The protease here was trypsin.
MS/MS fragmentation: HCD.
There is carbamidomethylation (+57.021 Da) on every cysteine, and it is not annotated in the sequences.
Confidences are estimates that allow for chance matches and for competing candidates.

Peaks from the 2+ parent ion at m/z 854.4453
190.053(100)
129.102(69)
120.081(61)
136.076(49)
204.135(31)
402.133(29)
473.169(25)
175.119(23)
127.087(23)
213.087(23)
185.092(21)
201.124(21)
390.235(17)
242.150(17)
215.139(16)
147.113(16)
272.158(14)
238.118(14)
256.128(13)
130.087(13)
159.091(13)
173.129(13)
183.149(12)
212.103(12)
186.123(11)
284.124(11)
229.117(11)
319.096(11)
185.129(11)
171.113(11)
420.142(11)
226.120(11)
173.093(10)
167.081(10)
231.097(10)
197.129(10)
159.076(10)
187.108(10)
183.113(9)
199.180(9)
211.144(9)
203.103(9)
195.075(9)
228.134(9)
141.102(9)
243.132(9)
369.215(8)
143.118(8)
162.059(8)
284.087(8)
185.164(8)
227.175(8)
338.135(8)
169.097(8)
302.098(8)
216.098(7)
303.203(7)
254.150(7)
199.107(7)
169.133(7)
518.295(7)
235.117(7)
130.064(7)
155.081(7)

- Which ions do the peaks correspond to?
  y1-H2O: 129.10
y1-NH3: 130.09
y1: 147.11
a1: 162.06
y2-H2O: 186.12
y2-NH3: 187.11
b1: 190.05
y2: 204.14
y3: 303.20
b2: 319.10
y4: 390.24
b3-H2O: 402.13
b3: 420.14
b4-H2O: 473.17
y5: 518.30

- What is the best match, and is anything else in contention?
  [Acetyl]-M[Oxidation]ETATTLTGLLQSVGK
How sure: 99%
Alternatives: none

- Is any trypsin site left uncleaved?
  No, none.

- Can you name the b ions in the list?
  b1, b2 and b3.